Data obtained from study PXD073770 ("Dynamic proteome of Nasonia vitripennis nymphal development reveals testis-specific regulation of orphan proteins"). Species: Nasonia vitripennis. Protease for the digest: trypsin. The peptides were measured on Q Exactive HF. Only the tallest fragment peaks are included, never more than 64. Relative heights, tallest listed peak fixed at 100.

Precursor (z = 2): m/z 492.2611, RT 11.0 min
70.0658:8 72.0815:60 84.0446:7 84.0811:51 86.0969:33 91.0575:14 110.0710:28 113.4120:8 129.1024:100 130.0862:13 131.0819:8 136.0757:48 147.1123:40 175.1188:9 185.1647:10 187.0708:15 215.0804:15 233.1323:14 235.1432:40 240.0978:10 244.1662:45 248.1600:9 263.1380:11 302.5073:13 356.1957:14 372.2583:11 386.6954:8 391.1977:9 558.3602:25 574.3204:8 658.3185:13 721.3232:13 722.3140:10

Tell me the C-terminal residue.
K = lysine.

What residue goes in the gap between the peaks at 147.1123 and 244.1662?
The observed gap, 97.0539, agrees with the residue mass of proline (P), 97.0528.

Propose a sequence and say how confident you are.
[Gln->pyro-Glu]-QQGESVKPK 99%

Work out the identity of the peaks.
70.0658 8 imm(P)
72.0815 60 imm(V)
84.0446 7 a1
84.0811 51 imm(K-17)
86.0969 33 unknown
91.0575 14 unknown
110.0710 28 unknown
113.4120 8 unknown
129.1024 100 y1-18
130.0862 13 y1-17
131.0819 8 unknown
136.0757 48 unknown
147.1123 40 y1
175.1188 9 unknown
185.1647 10 unknown
187.0708 15 unknown
215.0804 15 unknown
233.1323 14 unknown
235.1432 40 unknown
240.0978 10 b2
244.1662 45 y2
248.1600 9 unknown
263.1380 11 unknown
302.5073 13 unknown
356.1957 14 unknown
372.2583 11 y3
386.6954 8 unknown
391.1977 9 unknown
558.3602 25 y5
574.3204 8 unknown
658.3185 13 unknown
721.3232 13 unknown
722.3140 10 unknown

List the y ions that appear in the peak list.
y1, y2, y3 and y5.

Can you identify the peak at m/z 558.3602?
That's y5 at m/z 558.3602, in other words the last 5 residues (SVKPK), charge 1+.

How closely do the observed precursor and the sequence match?
Computed m/z 492.2615, giving -0.7 ppm error.

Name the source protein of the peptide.
Ubiquinone biosynthesis O-methyltransferase, mitochondrial (100119297, A0A7M7GD95), residues 28 to 36.